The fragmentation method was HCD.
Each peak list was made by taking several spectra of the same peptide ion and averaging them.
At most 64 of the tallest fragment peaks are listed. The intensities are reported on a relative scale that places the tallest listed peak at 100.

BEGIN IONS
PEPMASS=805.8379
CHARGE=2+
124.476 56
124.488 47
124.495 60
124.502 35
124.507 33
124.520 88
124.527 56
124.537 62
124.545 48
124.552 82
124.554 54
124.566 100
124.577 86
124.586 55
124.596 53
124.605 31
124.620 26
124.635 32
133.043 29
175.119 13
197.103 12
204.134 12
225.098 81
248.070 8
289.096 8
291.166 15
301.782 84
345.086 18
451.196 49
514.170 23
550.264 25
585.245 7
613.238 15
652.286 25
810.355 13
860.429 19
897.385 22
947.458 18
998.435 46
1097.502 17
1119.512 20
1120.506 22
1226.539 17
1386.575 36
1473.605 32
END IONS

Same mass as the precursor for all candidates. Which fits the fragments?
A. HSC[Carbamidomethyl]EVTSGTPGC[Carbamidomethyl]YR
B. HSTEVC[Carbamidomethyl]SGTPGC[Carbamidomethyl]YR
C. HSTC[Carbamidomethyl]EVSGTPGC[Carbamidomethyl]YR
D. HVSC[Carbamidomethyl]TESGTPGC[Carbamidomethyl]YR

A (HSC[Carbamidomethyl]EVTSGTPGC[Carbamidomethyl]YR). Totals of matched b and y ions: 12 for A, 7 for B, 7 for C and 6 for D.

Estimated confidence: very strong, 99%
Fragment matches: 133.043 = imm C(cam), 175.119 = y1, 197.103 = a2, 225.098 = b2, 514.170 = b4, 585.245 = a5, 613.238 = b5, 652.286 = y5, 810.355 = y7, 897.385 = y8, 998.435 = y9, 1097.502 = y10, 1226.539 = y11, 1386.575 = y12, 1473.605 = y13